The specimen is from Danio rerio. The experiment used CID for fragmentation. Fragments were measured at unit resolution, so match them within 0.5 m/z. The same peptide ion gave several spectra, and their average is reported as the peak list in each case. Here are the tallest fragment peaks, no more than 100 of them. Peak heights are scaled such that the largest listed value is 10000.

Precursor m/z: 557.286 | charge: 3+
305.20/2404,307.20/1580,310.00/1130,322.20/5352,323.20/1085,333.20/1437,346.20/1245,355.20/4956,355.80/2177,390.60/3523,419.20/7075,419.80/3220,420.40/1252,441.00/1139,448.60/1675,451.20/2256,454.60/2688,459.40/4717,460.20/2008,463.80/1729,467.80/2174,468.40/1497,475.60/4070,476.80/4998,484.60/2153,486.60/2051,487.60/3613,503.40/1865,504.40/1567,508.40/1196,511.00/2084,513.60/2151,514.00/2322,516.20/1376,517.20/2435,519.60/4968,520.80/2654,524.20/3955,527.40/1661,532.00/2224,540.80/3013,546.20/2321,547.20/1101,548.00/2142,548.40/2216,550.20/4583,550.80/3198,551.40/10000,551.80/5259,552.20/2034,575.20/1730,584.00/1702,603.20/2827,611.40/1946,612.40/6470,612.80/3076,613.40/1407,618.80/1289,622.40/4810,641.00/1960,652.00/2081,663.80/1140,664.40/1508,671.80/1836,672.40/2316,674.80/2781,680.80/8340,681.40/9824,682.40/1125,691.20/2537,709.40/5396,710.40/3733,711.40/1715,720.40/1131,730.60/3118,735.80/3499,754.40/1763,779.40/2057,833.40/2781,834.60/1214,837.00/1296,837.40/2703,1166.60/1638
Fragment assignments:
y_2	322.20
y_3	459.40
y_4	622.40
y_5	709.40
y_5^2+	355.20
y_7	837.40
y_7^2+	419.20
y_8^2+	476.80
y_9^2+	527.40
y_10	1166.60
y_10^2+	584.00
y_11^2+	612.40
y_12^2+	680.80
y_13^2+	730.60
y_13^3+	487.60
b_8	833.40
b_13^2+	674.80
y_2-NH3	305.20
p-H2O^3+	551.40
y_3 M+1	460.20
b_8 M+1	834.60
Sequence: LPVHGLTDGASYHFR (confidence 99%)
Theoretical neutral mass: 1668.8372 Da
Explained intensity: 38%
Residues whose order the peaks leave open: L1-P2, G9-A10, F14-R15